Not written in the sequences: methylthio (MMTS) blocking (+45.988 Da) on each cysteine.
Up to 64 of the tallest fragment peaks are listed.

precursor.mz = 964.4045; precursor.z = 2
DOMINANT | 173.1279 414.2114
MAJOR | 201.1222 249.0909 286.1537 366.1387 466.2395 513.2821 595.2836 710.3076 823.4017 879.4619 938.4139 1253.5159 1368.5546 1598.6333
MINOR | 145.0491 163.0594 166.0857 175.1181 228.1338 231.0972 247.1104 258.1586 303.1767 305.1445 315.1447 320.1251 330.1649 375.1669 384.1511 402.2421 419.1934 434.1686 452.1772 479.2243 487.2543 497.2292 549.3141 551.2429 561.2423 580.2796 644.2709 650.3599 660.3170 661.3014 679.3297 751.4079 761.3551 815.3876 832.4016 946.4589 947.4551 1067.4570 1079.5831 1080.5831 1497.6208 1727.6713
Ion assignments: y1 (175.12), y2 (303.18), y3 (466.24), y4 (595.28), y5 (710.31), y6 (823.40), y7 (938.41), y8 (1067.46), y10 (1253.52), y11 (1368.55), y12 (1497.62), y13 (1598.63), y14 (1727.67), b2 (201.12), b3 (330.16), y2-NH3 (286.15), a2 (173.13), int ET (231.10)
Match: TVETEDGEEDIDEYQR
Confidence in the match: high
PTMs: none
Calculated mass: 1926.7967 Da
Error: -1.2 ppm
Intensity explained: 47%
Cleavages seen: 13 of 15
Residues whose order the peaks leave open: T1-V2, G7-E8

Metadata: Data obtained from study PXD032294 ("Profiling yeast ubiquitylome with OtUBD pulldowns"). Organism of origin: Saccharomyces cerevisiae. Sample conditions: material: whole cell lysate, affinity pulldown eluate; medium: YPD; time: mid-exponential phase. Cleavage enzyme: trypsin. Data acquired on Q Exactive.